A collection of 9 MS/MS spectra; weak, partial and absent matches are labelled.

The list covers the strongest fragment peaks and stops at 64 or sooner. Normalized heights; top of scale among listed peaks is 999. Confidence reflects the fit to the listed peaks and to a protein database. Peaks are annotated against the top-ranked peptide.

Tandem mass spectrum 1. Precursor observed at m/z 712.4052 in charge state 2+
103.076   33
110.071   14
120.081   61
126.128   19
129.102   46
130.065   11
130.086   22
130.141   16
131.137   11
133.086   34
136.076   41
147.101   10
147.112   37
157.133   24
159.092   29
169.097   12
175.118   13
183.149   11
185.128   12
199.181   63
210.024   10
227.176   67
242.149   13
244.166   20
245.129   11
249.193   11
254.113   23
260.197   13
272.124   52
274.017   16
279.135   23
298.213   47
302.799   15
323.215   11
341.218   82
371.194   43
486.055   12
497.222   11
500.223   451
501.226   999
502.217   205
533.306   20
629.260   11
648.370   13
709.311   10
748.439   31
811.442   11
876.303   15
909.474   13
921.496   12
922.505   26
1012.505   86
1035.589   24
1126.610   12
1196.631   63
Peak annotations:
y1 147.11
y6 811.44
y8 1012.51
y10 1196.63
b2 227.18
b3 298.21
y1-H2O 129.10
y1-NH3 130.09
a2 199.18
Imm-F 120.08
Peptide call: ILAISNFEQLFK selected as M+1
Assignment confidence: 70%
Close rivals: none
Measured neutral mass: 1422.796 Da (M+1 peak)

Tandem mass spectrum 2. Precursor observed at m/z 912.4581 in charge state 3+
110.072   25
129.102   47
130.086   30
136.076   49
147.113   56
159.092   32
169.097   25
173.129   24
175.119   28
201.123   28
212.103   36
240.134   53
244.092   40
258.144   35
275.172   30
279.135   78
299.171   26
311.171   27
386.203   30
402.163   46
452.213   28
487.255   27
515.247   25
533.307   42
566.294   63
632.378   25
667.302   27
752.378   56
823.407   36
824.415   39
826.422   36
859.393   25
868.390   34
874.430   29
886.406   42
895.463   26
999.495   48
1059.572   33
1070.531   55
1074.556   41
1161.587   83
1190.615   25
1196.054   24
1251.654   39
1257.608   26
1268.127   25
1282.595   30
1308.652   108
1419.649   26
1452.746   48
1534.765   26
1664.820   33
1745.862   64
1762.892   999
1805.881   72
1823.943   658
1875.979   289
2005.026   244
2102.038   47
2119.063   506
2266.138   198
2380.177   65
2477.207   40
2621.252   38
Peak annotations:
y1 175.12
y10 1282.60
y14 1762.89
y15 1875.98
y16 2005.03
y17 2119.06
y18 2266.14
y19 2380.18
y20 2477.21
y22 2621.25
y22(3+) 874.43
b2 201.12
b3 258.14
b8 859.39
b13 1452.75
y14-NH3 1745.86
y17-NH3 2102.04
b3-H2O 240.13
b5-NH3 452.21
b16-NH3 1805.88
a2 173.13
PN internal 212.10
NE internal 244.09
Imm-H 110.07
Peptide call: LSGPNFNEIPINRPLC[+57.0215]PFHNNQR selected as M+1
Assignment confidence: 98%
Close rivals: none
Calculated monoisotopic mass: 2733.3558 Da | Intensity explained: 58% | Measured neutral mass: 2734.352 Da (M+1 peak)

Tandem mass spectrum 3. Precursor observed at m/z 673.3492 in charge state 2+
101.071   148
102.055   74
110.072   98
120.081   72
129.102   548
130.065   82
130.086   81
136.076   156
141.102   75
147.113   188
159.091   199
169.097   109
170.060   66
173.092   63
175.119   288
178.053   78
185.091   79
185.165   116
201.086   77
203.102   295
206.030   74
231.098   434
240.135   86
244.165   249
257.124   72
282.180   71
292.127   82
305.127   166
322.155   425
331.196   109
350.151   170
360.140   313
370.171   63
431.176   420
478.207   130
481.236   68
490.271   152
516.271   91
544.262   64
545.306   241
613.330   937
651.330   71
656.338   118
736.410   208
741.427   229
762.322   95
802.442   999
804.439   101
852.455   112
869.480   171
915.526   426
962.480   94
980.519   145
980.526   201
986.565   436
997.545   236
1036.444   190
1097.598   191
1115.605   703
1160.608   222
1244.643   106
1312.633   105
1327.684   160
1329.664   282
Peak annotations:
y1 175.12
y4 545.31
y6 802.44
y7 915.53
y8 986.57
y9 1115.61
y10 1244.64
b2 231.10
b3 360.14
b4 431.18
b5 544.26
y5-H2O 656.34
y9-H2O 1097.60
a2 203.10
Imm-Q 101.07
Imm-E 102.06
Peptide call: TEEAIKELQER
Assignment confidence: 99%
Close rivals: none
Calculated monoisotopic mass: 1344.6885 Da | Error: -3.5 ppm | Intensity explained: 41% | Measured neutral mass: 1344.684 Da

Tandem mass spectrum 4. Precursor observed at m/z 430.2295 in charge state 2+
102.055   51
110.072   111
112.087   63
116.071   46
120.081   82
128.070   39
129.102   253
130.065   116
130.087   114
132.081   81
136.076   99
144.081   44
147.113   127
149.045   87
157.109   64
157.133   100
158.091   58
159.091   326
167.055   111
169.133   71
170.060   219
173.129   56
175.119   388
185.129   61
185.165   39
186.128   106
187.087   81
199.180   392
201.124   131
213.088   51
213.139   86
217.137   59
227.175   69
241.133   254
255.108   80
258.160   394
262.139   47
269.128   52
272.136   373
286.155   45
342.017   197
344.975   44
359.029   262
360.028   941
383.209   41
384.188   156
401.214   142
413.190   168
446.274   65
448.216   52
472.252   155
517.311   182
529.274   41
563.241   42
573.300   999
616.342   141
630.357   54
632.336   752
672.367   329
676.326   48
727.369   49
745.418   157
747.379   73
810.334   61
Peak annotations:
y1 175.12
y3 401.21
y4 472.25
y5 573.30
y6 672.37
b2 286.16
y1-H2O 157.11
y1-NH3 158.09
y3-NH3 384.19
a2 258.16
Imm-E 102.06
Imm-R-NH3 112.09
Imm-W 159.09
Peptide call: WVTAPER selected as M+1
Assignment confidence: 99%
Close rivals: none
Calculated monoisotopic mass: 857.4396 Da | Intensity explained: 31% | Measured neutral mass: 858.444 Da (M+1 peak)

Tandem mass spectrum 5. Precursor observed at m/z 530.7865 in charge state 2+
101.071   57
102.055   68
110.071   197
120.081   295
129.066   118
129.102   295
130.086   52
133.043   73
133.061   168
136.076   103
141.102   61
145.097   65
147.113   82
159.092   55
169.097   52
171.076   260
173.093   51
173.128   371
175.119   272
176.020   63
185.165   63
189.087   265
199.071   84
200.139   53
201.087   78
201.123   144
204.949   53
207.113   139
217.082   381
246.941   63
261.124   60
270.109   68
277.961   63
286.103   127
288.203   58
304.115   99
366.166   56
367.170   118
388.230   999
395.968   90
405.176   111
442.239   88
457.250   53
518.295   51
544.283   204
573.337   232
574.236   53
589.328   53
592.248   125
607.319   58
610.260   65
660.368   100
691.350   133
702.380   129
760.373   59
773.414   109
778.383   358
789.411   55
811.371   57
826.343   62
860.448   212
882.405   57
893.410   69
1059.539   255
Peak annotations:
y1 147.11
y5 518.30
y6 589.33
y7 660.37
y8 789.41
y9 860.45
b2 201.12
y1-H2O 129.10
y1-NH3 130.09
a2 173.13
Imm-E 102.06
Peptide call: SIAEAASGINK
Assignment confidence: 90%
Close rivals: none
Calculated monoisotopic mass: 1059.5560 Da | Error: +2.3 ppm | Intensity explained: 17% | Measured neutral mass: 1059.558 Da

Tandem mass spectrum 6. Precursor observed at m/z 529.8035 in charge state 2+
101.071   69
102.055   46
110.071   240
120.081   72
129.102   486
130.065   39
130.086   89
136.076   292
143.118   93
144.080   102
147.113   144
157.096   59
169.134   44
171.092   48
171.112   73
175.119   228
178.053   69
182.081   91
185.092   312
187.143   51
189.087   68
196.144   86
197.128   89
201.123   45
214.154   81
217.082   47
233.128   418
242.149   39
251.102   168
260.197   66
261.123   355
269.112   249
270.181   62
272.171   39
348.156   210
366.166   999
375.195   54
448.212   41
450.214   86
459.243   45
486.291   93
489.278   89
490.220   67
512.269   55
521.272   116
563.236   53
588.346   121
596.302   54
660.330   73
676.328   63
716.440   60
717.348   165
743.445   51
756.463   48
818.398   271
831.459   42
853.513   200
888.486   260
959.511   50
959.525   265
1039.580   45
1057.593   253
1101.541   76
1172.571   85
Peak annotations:
y1 175.12
y4 489.28
y5 588.35
y6 716.44
y7 831.46
y8 888.49
y9 959.53
b2 171.11
a2 143.12
Peptide call: VAGDKVNVTR
Assignment confidence: 90%
Close rivals: none
Calculated monoisotopic mass: 1057.5880 Da | Error: +4.2 ppm | Intensity explained: 14% | Measured neutral mass: 1057.592 Da

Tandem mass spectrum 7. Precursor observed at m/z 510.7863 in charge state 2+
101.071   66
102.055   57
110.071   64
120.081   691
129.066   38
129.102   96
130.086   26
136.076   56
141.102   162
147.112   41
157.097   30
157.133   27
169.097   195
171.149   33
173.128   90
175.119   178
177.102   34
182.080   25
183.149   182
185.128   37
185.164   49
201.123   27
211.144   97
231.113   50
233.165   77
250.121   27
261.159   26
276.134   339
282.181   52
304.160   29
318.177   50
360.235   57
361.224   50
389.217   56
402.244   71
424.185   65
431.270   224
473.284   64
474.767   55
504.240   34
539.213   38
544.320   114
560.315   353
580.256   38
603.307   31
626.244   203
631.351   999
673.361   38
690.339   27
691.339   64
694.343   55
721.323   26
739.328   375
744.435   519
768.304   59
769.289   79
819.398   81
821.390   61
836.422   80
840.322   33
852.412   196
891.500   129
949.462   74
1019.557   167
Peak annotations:
y1 175.12
y3 360.24
y4 431.27
y5 560.32
y6 631.35
y7 744.44
y8 891.50
y9(2+) 474.77
b2 129.07
b3 276.13
b4 389.22
a2 101.07
a4 361.22
precursor 1019.56
LA-CO internal 157.13
LA internal 185.13
FL-CO internal 233.17
FL internal 261.16
Imm-E 102.06
Imm-F 120.08
Peptide call: AGFLAEAGKR selected as M+1
Assignment confidence: 99%
Close rivals: none
Calculated monoisotopic mass: 1018.5560 Da | Intensity explained: 56% | Measured neutral mass: 1019.558 Da (M+1 peak)

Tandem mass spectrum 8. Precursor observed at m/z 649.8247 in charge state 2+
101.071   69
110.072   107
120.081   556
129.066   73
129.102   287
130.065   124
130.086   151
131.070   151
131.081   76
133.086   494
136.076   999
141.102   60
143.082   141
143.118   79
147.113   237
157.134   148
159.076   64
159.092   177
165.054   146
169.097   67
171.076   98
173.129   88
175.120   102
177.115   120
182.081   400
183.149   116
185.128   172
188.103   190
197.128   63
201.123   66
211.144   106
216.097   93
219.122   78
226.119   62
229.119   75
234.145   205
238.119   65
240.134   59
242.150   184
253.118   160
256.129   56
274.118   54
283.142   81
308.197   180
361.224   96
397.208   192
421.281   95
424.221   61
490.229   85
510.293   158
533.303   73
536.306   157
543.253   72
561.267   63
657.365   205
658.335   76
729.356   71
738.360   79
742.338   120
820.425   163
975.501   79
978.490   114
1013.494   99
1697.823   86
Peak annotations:
y1 182.08
y2 253.12
y7 742.34
b2 185.13
b3 242.15
b10 975.50
a2 157.13
APG internal 226.12
PGT-H2O internal 238.12
PGT internal 256.13
PAPGT internal 424.22
PGTYA internal 490.23
PGTYAA internal 561.27
Imm-F 120.08
Imm-Y 136.08
Peptide call: ALGFPAPGTYAAY
Assignment confidence: 99%
Close rivals: none
Calculated monoisotopic mass: 1297.6343 Da | Error: +0.4 ppm | Intensity explained: 35% | Measured neutral mass: 1297.635 Da

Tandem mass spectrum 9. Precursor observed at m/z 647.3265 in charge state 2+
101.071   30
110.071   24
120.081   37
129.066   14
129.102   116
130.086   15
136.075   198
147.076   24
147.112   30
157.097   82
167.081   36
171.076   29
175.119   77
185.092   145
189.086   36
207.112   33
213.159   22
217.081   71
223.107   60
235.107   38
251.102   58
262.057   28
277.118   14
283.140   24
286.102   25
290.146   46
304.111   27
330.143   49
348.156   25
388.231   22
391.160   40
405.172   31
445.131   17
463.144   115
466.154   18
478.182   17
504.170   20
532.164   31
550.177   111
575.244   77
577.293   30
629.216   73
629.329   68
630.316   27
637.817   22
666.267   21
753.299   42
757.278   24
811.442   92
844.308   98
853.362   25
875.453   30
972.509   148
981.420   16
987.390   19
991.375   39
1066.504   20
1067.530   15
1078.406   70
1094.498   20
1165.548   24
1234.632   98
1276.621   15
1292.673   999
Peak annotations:
y1 175.12
y2 290.15
y3 405.17
y7 853.36
y8 981.42
y10 1165.55
Imm-Q 101.07
Imm-Y 136.08
Peptide call: KALQYAVDN[+0.9840]DR
Assignment confidence: 85%
Close rivals: none
Calculated monoisotopic mass: 1292.6361 Da | Error: +1.8 ppm | Intensity explained: 11% | Measured neutral mass: 1292.638 Da

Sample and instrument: The peptides result from digestion with trypsin. These are deconvoluted peaks, so an ion of higher charge, the precursor included, can appear at its 1+ m/z.